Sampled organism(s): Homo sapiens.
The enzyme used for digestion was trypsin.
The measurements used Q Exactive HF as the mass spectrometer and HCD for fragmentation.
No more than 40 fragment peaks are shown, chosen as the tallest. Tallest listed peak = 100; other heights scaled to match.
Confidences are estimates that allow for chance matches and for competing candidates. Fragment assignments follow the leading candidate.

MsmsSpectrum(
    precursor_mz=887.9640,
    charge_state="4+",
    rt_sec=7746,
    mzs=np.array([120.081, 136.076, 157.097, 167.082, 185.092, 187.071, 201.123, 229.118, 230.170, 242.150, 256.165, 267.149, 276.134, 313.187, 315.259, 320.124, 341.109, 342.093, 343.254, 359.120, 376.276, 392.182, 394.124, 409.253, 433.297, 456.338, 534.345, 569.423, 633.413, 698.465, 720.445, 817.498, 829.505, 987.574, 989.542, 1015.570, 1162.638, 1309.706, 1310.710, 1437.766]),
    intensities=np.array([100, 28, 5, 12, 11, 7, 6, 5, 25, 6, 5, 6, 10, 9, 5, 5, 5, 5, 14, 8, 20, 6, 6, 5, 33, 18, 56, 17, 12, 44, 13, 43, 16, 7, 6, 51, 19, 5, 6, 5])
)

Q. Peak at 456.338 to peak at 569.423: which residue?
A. The observed gap, 113.085, agrees with the residue mass of leucine or isoleucine (L/I), 113.084.

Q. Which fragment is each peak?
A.
376.28	y1 +K[TMT6plex]
433.30	y2 +G
534.35	y3 +T
633.41	y4 +V
720.45	y5 +S
817.50	y6 +P
409.25	y6^2
989.54	y8 +GD
343.25	b1 +[TMT6plex]-I
456.34	b2 +L
569.42	b3 +L
698.47	b4 +E
829.51	b5 +M
1015.57	b7 +GE
1162.64	b8 +F
1309.71	b9 +F
1437.77	b10 +Q
315.26	a1
987.57	a7
157.10	internal-PS-CO
167.08	internal-PS-H2O
185.09	internal-PS
187.07	internal-GE
201.12	internal-VT
229.12	internal-LD
242.15	internal-QI
276.13	internal-FQ
320.12	internal-FGD
359.12	internal-QDD
392.18	internal-DYL
394.12	internal-DDY
120.08	Imm-F
136.08	Imm-Y
230.17	intact tag
1310.71	b9+i

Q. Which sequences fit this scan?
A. [TMT6plex]-ILLEMGEFFQIQDDYLDLFGDPSVTGK[TMT6plex] (almost certain)